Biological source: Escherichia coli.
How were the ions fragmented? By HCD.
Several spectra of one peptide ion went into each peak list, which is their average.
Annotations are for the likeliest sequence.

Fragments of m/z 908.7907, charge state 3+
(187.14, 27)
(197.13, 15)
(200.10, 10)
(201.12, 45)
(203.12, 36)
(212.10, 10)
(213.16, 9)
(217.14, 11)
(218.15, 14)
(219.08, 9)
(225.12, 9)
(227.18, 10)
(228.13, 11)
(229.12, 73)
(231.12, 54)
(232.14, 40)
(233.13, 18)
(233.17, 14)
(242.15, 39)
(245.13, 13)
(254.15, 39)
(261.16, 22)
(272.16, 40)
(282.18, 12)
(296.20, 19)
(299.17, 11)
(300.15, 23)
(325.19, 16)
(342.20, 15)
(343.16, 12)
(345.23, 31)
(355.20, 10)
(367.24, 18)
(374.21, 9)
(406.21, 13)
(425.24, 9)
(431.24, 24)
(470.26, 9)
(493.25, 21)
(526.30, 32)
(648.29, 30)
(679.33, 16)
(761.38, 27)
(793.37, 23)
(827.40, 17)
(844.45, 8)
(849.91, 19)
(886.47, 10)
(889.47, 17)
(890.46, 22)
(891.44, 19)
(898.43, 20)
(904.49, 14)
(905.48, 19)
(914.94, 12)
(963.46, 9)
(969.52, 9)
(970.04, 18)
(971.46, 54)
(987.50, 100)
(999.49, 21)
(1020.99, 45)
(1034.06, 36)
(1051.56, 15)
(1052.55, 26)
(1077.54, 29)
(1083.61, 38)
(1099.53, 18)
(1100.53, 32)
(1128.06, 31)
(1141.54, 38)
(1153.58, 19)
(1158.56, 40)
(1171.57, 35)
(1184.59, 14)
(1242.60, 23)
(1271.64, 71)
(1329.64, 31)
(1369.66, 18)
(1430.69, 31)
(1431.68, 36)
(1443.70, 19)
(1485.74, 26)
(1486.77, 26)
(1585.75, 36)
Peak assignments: 232.14: y2 | 648.29: y6 | 761.38: y7 | 889.47: y8 | 1052.55: y9 | 1153.58: y10 | 1369.66: y12 | 1585.75: y14 | 793.37: y14(2+) | 849.91: y15(2+) | 971.46: y17(2+) | 1020.99: y18(2+) | 1077.54: y19(2+) | 1128.06: y20(2+) | 229.12: b2 | 342.20: b3 | 470.26: b4 | 201.12: a2 | 343.16: int VNE
Shortlist:
#1 VELQTLVNEITDSETYKITEADGR (99%)
Modifications: none; Formula: C116H190N30O45; Calculated mass: 2723.3501 Da; Backbone bonds with an ion: 15 of 23; Source protein: Type I restriction enzyme EcoKI endonuclease subunit (hsdR, P08956); Organism: Escherichia coli; Residues whose order the peaks leave open: V1-E2, N8-E9, T11-D12, S13-E14, T19-D22, G23-R24